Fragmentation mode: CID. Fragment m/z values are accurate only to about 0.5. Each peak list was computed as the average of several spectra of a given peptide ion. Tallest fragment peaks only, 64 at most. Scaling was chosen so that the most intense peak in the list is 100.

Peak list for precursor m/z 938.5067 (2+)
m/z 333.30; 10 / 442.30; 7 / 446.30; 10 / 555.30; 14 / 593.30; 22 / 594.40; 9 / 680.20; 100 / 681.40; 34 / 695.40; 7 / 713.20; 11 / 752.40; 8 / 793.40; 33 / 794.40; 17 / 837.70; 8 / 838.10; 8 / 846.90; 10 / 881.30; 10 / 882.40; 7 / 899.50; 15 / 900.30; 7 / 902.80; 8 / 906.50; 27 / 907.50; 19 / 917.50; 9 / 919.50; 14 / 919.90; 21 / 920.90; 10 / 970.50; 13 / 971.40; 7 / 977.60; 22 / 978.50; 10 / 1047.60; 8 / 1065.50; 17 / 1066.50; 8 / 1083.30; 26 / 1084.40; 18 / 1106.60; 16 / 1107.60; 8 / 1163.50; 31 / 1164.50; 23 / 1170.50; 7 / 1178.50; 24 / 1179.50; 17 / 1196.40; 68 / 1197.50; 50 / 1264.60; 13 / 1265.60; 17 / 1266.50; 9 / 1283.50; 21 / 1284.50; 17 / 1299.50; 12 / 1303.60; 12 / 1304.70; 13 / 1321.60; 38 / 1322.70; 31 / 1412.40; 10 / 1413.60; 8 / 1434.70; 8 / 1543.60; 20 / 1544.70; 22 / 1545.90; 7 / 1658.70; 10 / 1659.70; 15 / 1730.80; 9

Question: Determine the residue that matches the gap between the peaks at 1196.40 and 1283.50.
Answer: The gap comes to 87.10. The residue that fits is serine (S), residue mass 87.03.

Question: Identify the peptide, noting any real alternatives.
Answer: AIQELGTGEALISFLDAK
Match probability: 0.99

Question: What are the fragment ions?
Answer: 333.30 y3, 442.30 b4, 446.30 y4, 555.30 b5, 593.30 y5, 594.40 y5 isotope, 680.20 y6, 695.40 b7-H2O, 713.20 b7, 752.40 b8-H2O, 793.40 y7, 794.40 y7 isotope, 881.30 b9-H2O, 899.50 b9, 902.80 y17²⁺, 906.50 y8, 907.50 y8 isotope, 970.50 b10, 971.40 b10 isotope, 977.60 y9, 978.50 y9 isotope, 1065.50 b11-H2O, 1066.50 b11-H2O isotope, 1083.30 b11, 1084.40 b11 isotope, 1106.60 y10, 1107.60 y10 isotope, 1163.50 y11, 1164.50 y11 isotope, 1178.50 b12-H2O, 1196.40 b12, 1197.50 b12 isotope, 1264.60 y12, 1265.60 b13-H2O, 1283.50 b13, 1284.50 b13 isotope, 1303.60 y13-H2O, 1321.60 y13, 1322.70 y13 isotope, 1434.70 y14, 1543.60 b15, 1544.70 b15 isotope, 1658.70 b16

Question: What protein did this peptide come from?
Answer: Uncharacterized protein YjgR (yjgR, P39342), residues 352 to 369.

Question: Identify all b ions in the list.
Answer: b4, b5, b7, b9, b10, b11, b12, b13, b15 and b16.